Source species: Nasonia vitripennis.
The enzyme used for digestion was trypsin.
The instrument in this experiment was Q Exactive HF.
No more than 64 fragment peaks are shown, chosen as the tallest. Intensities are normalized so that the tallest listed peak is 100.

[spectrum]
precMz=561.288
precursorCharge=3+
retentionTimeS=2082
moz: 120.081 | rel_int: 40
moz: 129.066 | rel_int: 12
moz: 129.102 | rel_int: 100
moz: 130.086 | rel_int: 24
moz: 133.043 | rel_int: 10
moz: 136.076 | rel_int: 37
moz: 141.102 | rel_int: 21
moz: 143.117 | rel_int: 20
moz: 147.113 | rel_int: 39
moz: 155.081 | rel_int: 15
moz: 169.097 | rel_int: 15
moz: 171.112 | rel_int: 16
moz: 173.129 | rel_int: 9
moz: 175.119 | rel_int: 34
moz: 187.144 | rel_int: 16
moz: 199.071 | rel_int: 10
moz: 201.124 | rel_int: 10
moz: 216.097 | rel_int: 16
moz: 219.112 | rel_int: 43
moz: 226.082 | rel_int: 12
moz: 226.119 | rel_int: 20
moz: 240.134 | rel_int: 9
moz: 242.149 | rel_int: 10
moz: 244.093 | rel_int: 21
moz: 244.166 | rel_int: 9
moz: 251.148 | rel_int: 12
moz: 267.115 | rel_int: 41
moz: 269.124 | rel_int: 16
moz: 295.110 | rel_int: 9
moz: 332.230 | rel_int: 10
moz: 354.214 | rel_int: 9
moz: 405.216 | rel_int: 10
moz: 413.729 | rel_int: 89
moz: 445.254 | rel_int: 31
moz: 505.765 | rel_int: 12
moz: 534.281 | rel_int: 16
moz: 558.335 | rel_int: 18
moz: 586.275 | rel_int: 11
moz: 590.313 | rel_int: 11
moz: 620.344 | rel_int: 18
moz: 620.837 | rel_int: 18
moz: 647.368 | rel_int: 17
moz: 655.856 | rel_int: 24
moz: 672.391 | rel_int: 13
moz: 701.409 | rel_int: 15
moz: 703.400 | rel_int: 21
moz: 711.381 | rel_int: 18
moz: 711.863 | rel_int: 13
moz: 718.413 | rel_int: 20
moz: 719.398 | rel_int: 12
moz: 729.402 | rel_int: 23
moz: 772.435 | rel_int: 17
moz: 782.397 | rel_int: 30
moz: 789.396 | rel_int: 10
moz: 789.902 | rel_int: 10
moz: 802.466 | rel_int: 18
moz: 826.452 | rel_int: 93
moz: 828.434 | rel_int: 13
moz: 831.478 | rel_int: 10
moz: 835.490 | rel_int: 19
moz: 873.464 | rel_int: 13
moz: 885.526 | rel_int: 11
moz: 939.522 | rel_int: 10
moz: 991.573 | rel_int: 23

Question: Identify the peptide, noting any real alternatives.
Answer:
- NEQAGAATHVISENIK	confident

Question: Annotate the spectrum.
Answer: y1-H2O 129.102; y1 147.113; y13 2+ 655.856; y1-NH3 130.086; y6 703.400; b2 244.093; y7 802.466; a2 216.097; b2-H2O 226.082; y5 590.313; y8 939.522

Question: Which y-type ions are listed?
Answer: y1, y5, y6, y7, y8 and y13.

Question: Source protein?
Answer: DNA-directed RNA polymerase subunit (A0A7M7GLI8), residues 284 to 299.